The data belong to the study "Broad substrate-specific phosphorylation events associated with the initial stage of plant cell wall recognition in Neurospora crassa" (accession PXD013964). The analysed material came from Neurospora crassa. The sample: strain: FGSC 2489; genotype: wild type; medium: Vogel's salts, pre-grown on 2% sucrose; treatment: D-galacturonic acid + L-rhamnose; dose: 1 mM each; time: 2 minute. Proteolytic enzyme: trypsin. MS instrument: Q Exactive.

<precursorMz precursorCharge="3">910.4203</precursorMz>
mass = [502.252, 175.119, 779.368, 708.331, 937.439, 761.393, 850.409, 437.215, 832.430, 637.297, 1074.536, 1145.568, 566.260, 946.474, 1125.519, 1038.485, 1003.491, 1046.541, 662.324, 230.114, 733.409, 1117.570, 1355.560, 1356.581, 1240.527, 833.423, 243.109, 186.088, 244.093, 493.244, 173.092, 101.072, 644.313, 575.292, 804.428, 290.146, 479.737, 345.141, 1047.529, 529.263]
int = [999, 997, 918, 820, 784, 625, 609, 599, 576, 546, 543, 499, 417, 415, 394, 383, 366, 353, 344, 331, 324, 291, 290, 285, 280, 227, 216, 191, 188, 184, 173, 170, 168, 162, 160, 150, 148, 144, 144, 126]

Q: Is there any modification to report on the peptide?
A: No modification to report.

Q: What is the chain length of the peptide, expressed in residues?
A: 27 residues in total.

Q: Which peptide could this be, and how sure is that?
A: RPSYASVANGAATQDDSTSAAAAEFDR
How sure: very high, 99%

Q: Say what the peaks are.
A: {"175.119": "y1", "290.146": "y2", "437.215": "y3", "566.260": "y4", "637.297": "y5", "708.331": "y6", "779.368": "y7", "850.409": "y8", "937.439": "y9", "1038.485": "y10", "1125.519": "y11", "1355.560": "y13", "575.292": "b5", "662.324": "b6", "761.393": "b7", "832.430": "b8", "946.474": "b9", "1003.491": "b10", "502.252": "b10++", "1074.536": "b11", "1145.568": "b12", "644.313": "b6-H2O", "493.244": "b10-H2O++", "529.263": "b11-NH3++", "1046.541": "a11", "1117.570": "a12", "173.092": "int. AT", "186.088": "int. AN", "230.114": "int. TQ", "243.109": "int. ANG", "244.093": "int. QD", "345.141": "int. TQD", "101.072": "imm Q"}

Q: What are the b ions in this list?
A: b5, b6, b7, b8, b9, b10, b11 and b12.

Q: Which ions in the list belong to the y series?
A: y1, y2, y3, y4, y5, y6, y7, y8, y9, y10, y11 and y13.

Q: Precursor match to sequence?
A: Calc. m/z 910.4181, error +2.4 ppm.